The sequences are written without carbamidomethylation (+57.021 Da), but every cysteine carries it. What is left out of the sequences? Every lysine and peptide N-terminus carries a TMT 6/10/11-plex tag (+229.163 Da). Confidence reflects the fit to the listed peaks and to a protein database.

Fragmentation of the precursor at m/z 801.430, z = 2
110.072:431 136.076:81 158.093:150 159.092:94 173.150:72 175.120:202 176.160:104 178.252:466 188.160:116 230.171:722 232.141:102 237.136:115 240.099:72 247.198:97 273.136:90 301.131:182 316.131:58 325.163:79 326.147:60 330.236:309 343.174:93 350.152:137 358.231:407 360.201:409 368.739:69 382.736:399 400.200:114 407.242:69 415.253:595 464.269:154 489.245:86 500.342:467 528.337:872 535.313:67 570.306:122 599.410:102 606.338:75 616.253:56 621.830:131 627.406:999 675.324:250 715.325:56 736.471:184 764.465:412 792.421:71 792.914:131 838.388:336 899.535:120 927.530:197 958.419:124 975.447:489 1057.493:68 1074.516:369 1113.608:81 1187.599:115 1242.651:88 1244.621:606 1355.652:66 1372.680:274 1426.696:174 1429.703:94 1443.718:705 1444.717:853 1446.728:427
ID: QGIVHYWEQGR
Estimated probability: 0.99
Modifications: only the fixed ones
Chemical formula: C70[13C]4H109N20[15N]O19
Monoisotopic mass: 1600.8313 Da
Source protein: 3-isopropylmalate dehydratase large subunit (leuC, Q24XT4)
Location: 89-99
Protein's organism: Desulfitobacterium hafniense
Neutral mass: 1600.845 Da
Order taken from the database: none
Peak assignments:
- 110.072: immonium H
- 136.076: immonium Y
- 158.093: y1-NH3
- 159.092: immonium W
- 175.120: y1
- 230.171: cleaved tag
- 232.141: y2
- 237.136: int. VH
- 273.136: int. HY-CO
- 301.131: int. HY
- 316.131: int. WE
- 330.236: a1
- 343.174: y3-NH3
- 350.152: int. YW
- 358.231: b1
- 360.201: y3
- 382.736: b5++
- 400.200: int. VHY
- 407.242: int. GIVH
- 415.253: b2
- 464.269: b6++
- 489.245: y4
- 500.342: a3
- 528.337: b3
- 599.410: a4
- 616.253: int. HYWE
- 621.830: b8++
- 627.406: b4
- 675.324: y5
- 736.471: a5
- 764.465: b5
- 792.421: p-H2O++
- 792.914: p-NH3++
- 838.388: y6
- 899.535: a6
- 927.530: b6
- 958.419: y7-NH3
- 975.447: y7
- 1057.493: y8-NH3
- 1074.516: y8
- 1113.608: b7
- 1187.599: y9
- 1242.651: b8
- 1244.621: y10

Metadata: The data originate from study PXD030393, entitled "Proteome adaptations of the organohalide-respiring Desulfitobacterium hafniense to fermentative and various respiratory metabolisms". Origin (species): Desulfitobacterium hafniense DCB-2. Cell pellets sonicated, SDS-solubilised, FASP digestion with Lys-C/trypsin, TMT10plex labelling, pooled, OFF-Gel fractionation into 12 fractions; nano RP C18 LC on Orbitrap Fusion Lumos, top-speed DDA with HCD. Conditions of this sample: strain: DCB-2; material: cells; extract: OFF-Gel peptide fraction; fraction: 09. Protease: trypsin. The measurements used Orbitrap Fusion Lumos as the mass spectrometer and HCD for fragmentation.